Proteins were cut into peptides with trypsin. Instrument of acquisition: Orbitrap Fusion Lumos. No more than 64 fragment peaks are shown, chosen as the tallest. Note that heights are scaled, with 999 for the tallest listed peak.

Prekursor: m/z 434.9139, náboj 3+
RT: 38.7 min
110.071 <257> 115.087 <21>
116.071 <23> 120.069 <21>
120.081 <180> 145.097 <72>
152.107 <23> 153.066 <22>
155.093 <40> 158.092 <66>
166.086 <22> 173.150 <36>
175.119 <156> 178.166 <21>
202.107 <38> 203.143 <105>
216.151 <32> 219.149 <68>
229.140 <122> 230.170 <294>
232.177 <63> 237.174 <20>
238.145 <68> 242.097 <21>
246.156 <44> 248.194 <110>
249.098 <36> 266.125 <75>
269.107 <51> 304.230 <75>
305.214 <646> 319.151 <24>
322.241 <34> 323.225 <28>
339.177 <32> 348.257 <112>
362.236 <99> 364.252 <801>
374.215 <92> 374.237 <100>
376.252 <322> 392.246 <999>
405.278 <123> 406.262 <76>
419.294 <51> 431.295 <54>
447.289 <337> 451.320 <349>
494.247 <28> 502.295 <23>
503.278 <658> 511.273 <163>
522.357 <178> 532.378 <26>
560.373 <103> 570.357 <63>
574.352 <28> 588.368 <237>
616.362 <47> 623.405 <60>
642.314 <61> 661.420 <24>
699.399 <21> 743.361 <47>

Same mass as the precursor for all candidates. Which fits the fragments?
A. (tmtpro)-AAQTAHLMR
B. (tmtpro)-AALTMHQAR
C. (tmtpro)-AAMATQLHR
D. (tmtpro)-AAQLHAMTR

Choice B, (tmtpro)-AALTMHQAR.

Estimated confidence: confident
What each peak is: [(110.071, "imm(H)"), (158.092, "y1-NH3"), (175.119, "y1"), (246.156, "y2"), (305.214, "cleaved tag"), (348.257, "a1"), (374.215, "y3"), (376.252, "b1"), (419.294, "a2"), (447.289, "b2"), (494.247, "y4-NH3"), (511.273, "y4"), (532.378, "a3"), (560.373, "b3"), (642.314, "y5"), (661.420, "b4"), (743.361, "y6")]